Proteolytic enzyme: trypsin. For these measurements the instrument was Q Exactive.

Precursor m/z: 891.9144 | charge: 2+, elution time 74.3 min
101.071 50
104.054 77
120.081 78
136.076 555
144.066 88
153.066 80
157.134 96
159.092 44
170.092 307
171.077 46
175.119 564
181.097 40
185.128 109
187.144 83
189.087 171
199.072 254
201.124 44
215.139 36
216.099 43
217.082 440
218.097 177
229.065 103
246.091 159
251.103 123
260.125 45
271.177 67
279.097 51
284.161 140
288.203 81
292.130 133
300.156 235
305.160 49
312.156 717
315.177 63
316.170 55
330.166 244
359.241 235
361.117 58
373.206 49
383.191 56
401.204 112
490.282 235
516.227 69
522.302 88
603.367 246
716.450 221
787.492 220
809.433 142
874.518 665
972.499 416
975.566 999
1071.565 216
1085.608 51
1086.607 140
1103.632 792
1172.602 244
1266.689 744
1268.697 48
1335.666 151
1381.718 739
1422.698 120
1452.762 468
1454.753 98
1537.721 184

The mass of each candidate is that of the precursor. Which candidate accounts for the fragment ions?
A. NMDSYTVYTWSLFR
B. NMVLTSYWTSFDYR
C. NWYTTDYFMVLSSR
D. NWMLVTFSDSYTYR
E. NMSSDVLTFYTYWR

Option A, NMDSYTVYTWSLFR.

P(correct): 99%
Fragment matches: 104.054 -> imm M, 120.081 -> imm F, 136.076 -> imm Y, 159.092 -> imm W, 175.119 -> y1, 218.097 -> a2, 229.065 -> b2-NH3, 246.091 -> b2, 305.160 -> y2-NH3, 361.117 -> b3, 522.302 -> y4, 809.433 -> y6, 972.499 -> y7, 1071.565 -> y8, 1172.602 -> y9, 1335.666 -> y10, 1422.698 -> y11, 1537.721 -> y12
Probably mixed in: DTIADYQTSALLMAIR/2 at m/z 891.46, with 217.082 -> b2, 288.203 -> y2, 330.166 -> b3, 359.241 -> y3, 401.204 -> b4, 490.282 -> y4, 516.227 -> b5, 603.367 -> y5, 716.450 -> y6, 874.518 -> y8, 975.566 -> y9, 1266.689 -> y11, 1381.718 -> y12